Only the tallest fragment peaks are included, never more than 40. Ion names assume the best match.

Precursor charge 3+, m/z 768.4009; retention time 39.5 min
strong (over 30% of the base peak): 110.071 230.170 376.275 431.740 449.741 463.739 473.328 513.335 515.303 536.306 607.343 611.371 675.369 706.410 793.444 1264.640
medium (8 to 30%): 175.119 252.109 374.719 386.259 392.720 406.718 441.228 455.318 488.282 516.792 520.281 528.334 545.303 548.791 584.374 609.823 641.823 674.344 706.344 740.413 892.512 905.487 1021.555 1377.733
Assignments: 376.28 y1, 536.31 y2, 607.34 y3, 706.41 y4, 793.44 y5, 892.51 y6, 1021.56 y7, 1264.64 y10, 1377.73 y11, 528.33 b3, 675.37 b4, 406.72 b5^2, 463.74 b6^2, 520.28 b7^2, 548.79 b8^2, 641.82 b10^2, 706.34 b11^2, 611.37 b4-64, 252.11 internal HN, 110.07 immonium H, 230.17 intact tag
Potential peptides: {"[+229.1629]-ANLM[+15.9949]HNLGGEEVSVAC[+57.0215]K[+229.1629]": 0.99}
PTMs: a TMT 6/10/11-plex tag on the N-terminus, oxidation on M4, carbamidomethylation on C16 and a TMT 6/10/11-plex tag on K17 | Chemical formula: C91[13C]8H165N25[15N]2O31S2 | Matched intensity: 66% | Backbone bonds with an ion: 13 of 16 | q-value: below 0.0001 | Precursor neutral mass: 2302.181 Da

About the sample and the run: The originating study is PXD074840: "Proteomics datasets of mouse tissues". Organism(s): Mus musculus. Sample details: strain: C57BL/6N; sex: male and female mixed in TMT set. enzyme=trypsin. Instrument: Orbitrap Exploris 240 (fragmentation by HCD).